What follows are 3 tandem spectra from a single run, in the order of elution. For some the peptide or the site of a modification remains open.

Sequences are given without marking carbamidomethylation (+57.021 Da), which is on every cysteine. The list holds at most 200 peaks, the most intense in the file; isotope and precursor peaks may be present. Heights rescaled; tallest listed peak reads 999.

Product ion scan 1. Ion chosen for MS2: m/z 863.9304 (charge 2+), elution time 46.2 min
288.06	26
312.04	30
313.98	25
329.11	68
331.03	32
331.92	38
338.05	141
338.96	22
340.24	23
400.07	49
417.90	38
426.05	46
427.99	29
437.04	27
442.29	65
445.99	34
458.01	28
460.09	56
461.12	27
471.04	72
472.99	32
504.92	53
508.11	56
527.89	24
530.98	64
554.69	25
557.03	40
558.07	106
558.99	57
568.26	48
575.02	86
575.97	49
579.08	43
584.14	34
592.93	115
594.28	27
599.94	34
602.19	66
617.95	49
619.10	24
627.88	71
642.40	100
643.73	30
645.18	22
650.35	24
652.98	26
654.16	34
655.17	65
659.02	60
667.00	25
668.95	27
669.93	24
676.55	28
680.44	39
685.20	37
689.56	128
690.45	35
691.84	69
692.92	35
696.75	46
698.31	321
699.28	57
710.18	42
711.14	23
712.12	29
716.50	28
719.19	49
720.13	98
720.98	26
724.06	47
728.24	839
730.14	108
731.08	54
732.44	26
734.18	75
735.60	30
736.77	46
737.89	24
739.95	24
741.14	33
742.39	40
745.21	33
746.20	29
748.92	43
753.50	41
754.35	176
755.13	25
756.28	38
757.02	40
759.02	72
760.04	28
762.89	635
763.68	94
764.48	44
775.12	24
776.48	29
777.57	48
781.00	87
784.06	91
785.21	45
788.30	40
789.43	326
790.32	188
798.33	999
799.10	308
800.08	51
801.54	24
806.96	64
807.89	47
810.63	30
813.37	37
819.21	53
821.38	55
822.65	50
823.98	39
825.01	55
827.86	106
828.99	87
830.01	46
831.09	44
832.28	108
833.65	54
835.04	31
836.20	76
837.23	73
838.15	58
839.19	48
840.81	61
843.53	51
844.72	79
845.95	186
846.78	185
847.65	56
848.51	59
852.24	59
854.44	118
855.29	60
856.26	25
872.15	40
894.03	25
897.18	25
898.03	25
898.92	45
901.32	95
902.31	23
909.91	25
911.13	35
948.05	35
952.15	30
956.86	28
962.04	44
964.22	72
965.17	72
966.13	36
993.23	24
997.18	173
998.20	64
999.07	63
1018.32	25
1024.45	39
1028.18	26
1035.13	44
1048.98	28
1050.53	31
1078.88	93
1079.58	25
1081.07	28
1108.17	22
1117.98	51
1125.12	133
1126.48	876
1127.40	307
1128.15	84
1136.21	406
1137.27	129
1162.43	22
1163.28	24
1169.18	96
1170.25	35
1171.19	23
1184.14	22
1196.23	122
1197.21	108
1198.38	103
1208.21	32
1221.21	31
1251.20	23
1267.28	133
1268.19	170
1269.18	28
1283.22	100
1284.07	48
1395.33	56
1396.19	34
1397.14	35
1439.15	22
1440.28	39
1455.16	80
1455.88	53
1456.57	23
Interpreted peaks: y3 +EAL = 331.92 | y4 +Q = 460.09 | y5 +A = 530.98 | y7 +QA = 730.14 | y11 = 1169.18 | y14++ +GGR = 720.13 | b5 = 558.07 | b7 +PE = 784.06 | b9 +NV = 997.18 | b10 +Q = 1125.12 | b11 +A = 1196.23 | b12 +A = 1267.28 | b13 +Q = 1395.33 | b13++ = 698.31 | b14++ +E = 762.89 | b15++ +A = 798.33 | p-H2O++ = 854.44 | y7 isotope = 731.08 | b7 isotope = 785.21 | b9 isotope = 998.20 | y11 isotope = 1170.25 | b11 isotope = 1197.21 | b13 isotope = 1396.19
Candidate sequences:
1. TWGGRPENVQAAQEAL [near certain, 99%]
Calculated monoisotopic mass: 1725.8434 Da
Mass error: +1.6 ppm
Explained intensity: 24%
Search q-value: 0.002
Observed mass: 1725.846 Da

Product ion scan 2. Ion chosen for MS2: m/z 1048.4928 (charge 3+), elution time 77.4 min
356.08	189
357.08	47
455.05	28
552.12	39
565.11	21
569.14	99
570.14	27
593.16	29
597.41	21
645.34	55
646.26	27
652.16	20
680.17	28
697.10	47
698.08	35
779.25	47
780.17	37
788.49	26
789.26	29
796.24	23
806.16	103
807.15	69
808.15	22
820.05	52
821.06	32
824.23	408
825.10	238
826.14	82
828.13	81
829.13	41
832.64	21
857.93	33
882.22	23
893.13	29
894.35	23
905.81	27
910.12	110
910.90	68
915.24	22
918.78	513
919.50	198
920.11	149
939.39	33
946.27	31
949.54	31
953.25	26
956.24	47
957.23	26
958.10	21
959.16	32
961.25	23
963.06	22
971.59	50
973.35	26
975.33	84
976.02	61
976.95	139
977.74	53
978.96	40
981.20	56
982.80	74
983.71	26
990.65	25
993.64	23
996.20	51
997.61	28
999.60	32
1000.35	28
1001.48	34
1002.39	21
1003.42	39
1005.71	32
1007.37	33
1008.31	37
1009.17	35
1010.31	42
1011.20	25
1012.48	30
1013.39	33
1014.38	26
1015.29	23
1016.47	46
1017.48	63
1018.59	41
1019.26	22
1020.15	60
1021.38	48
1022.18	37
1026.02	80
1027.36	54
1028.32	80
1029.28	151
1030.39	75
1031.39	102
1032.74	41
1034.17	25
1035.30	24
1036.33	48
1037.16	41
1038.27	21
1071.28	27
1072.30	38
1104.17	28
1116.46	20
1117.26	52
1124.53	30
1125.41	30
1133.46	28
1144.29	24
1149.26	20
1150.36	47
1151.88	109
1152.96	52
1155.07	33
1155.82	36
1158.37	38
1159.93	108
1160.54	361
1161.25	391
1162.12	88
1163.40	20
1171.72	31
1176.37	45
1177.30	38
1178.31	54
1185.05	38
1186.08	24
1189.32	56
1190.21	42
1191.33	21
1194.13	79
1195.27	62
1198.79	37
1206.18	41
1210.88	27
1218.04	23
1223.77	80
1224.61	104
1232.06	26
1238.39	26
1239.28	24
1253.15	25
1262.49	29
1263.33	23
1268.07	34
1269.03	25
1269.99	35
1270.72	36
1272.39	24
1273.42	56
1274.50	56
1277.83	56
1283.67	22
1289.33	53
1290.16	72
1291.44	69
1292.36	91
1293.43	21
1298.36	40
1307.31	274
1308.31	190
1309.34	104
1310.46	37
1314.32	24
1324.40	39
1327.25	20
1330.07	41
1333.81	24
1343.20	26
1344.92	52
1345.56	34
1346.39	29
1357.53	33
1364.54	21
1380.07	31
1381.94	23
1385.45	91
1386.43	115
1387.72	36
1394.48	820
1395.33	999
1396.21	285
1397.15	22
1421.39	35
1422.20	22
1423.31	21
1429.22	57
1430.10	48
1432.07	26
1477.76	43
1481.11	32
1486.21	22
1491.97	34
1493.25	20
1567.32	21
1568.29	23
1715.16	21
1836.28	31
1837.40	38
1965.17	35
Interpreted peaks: y3 +SIH = 356.08 | y4 +V = 455.05 | y5 +N = 569.14 | y7 +MQ = 828.13 | y8 +Q = 956.24 | y9 +D = 1071.28 | y15++ = 918.78 | y16++ +L = 975.33 | y20++ = 1160.54 | b9 = 824.23 | b11 +PD = 1036.33 | b14 +GTL = 1307.31 | b26++ = 1394.48 | b9-H2O = 806.16 | b26-H2O++ = 1385.45 | y15-H2O++ or y15-NH3++ = 910.12 | y20-NH3++ or y20-H2O++ = 1151.88 | b15-H2O or b26-NH3++ = 1386.43 | y3 isotope = 357.08 | y5 isotope = 570.14 | b9-H2O isotope = 807.15 | b9 isotope = 825.10 | y7 isotope = 829.13 | y8 isotope = 957.23 | b14 isotope = 1308.31
Candidate sequences:
1. APIGVGDTIPDGTLPYFDENDQMQNVSIH [very likely, 90%]
Calculated monoisotopic mass: 3142.4553 Da
Mass error: +0.4 ppm
Explained intensity: 32%
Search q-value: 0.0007
Observed mass: 3142.457 Da

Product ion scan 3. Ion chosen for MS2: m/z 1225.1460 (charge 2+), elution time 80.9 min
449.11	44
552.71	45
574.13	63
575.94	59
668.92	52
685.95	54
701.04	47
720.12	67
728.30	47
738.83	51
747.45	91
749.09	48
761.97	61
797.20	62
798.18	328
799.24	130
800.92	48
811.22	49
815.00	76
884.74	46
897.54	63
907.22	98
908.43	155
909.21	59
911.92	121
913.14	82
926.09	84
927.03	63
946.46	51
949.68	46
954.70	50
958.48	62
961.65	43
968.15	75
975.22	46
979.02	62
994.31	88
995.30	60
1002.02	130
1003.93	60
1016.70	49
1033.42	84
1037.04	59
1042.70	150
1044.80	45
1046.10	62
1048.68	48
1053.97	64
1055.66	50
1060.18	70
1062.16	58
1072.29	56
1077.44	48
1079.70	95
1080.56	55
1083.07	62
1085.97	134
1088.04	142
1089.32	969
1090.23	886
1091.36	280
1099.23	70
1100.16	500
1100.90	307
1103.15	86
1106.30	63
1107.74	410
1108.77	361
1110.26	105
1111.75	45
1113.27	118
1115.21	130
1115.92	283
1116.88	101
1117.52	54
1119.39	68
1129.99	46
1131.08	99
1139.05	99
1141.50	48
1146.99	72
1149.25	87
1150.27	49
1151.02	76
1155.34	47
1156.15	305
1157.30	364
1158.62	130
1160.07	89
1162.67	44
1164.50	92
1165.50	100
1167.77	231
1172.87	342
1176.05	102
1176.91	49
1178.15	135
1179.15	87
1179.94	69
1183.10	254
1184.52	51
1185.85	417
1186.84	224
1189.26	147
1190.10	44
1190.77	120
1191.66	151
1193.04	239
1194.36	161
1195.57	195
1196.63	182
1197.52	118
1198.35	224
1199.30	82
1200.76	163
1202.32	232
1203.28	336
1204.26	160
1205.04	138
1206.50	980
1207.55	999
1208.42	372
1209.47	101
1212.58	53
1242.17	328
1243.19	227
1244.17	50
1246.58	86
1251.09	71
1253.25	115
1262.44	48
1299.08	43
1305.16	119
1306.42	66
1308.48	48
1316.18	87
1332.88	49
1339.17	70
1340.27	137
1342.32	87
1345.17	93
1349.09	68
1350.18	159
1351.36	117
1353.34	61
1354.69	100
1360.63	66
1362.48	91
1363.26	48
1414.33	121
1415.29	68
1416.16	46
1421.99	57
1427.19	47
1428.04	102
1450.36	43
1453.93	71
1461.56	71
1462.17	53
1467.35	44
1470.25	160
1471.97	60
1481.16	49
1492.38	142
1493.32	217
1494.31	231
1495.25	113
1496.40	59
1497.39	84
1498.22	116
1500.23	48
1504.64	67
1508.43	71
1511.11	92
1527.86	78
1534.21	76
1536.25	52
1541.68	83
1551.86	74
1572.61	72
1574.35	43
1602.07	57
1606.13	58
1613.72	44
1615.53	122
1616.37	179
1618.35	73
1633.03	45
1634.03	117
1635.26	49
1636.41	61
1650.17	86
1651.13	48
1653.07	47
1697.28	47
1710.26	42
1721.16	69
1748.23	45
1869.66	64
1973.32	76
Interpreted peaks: none made
Candidate sequences: no confident match
Observed mass: 2448.277 Da

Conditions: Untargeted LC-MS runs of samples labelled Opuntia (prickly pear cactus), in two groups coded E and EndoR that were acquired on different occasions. Proteins were subjected to digestion with trypsin. Peptide fragmentation: CID. The fragment scans are low resolution (about ±0.5 m/z).